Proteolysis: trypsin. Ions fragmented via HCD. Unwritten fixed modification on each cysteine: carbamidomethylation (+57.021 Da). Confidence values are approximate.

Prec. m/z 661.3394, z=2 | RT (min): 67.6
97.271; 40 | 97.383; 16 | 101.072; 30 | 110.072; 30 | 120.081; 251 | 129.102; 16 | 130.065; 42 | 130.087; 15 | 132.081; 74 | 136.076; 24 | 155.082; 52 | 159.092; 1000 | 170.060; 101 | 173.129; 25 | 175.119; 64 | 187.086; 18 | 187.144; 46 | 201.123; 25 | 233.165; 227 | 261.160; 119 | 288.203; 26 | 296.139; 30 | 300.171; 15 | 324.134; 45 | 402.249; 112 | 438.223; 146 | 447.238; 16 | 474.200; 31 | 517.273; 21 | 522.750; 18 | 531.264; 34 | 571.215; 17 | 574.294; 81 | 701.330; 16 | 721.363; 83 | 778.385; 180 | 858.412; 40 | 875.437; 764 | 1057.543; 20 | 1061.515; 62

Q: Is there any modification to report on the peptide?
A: The answer is no.

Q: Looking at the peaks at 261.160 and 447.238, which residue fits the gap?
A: A gap of 186.078 fits tryptophan (W), residue mass 186.079.

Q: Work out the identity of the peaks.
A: 175.12: y1 +R | 288.20: y2 +I | 402.25: y3 +N | 517.27: y4 +D | 574.29: y5 +G | 721.36: y6 +F | 778.39: y7 +G | 875.44: y8 +P | 438.22: y8++ | 1061.52: y9 +W | 531.26: y9++ | 261.16: b2 +FL | 447.24: b3 +W | 858.41: y8-NH3 | 522.75: y9-NH3++ | 233.17: a2 | 155.08: int. PG | 300.17: int. LW | 474.20: int. PGFGD | 120.08: immonium F | 159.09: immonium W

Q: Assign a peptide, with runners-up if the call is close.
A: FLWPGFGDNIR (prob. 99%)